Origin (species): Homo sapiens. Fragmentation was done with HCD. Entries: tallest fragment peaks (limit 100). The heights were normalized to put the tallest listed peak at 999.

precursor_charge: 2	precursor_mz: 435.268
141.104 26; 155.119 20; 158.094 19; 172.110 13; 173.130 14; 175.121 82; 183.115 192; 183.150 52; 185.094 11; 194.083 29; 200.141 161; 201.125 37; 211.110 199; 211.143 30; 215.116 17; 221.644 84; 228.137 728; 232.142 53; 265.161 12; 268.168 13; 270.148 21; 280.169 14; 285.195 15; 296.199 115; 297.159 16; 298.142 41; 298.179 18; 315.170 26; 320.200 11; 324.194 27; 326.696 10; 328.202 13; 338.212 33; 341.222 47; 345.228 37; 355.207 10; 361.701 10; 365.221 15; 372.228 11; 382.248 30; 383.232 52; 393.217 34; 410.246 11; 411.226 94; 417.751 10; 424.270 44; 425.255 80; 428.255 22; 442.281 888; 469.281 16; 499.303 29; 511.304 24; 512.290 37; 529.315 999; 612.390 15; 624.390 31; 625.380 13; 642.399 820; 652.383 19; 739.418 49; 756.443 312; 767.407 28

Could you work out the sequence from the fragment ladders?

The precursor ion (m/z 435.268, charge 2+) has a neutral mass of 868.521 Da.

The y series is read from the C-terminus and starts from water plus a proton (19.018):
y1 175.121: +156.103 = R
y2 232.142: +57.021 = G
y3 345.228: +113.086 = L/I
y4 442.281: +97.053 = P
y5 529.315: +87.034 = S
y6 642.399: +113.084 = L/I
y7 756.443: +114.044 = N
Between the last y ion and the whole peptide (MH+): 113.09 = L/I

The b-ion series, read from the N-terminus, with a start of 1.007 (one proton):
b2 228.137: +227.130 = tentatively A + R, or L/I + N, or Q + V, order unknown
b3 341.222: +113.085 = L/I
b4 428.255: +87.033 = S

The peptide matched here is LNISPIGR; its mass is calculated as 868.513 Da. These steps cannot tell L from I.

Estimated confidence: high
Labelled peaks: 529.315 [y5] | 442.281 [y4] | 642.399 [y6] | 228.137 [b2] | 756.443 [y7] | 211.110 [b2-NH3] | 183.115 [internal IS-H2O] | 200.141 [a2] | 411.226 [b4-NH3] | 221.644 [y4(2+)] | 175.121 [y1] | 425.255 [y4-NH3] | 232.142 [y2] | 739.418 [y7-NH3] | 341.222 [b3] | 424.270 [y4-H2O] | 201.125 [internal IS] | 345.228 [y3] | 512.290 [y5-NH3] | 624.390 [y6-H2O] | 324.194 [b3-NH3] | 315.170 [internal NIS] | 511.304 [y5-H2O] | 428.255 [b4] | 158.094 [y1-NH3] | 298.179 [internal ISP] | 215.116 [y2-NH3] | 297.159 [internal NIS-H2O] | 173.130 [internal IS-CO] | 280.169 [internal ISP-H2O] | 268.168 [internal PIG] | 328.202 [y3-NH3] | 265.161 [y5(2+)] | 185.094 [internal SP] | 410.246 [b4-H2O]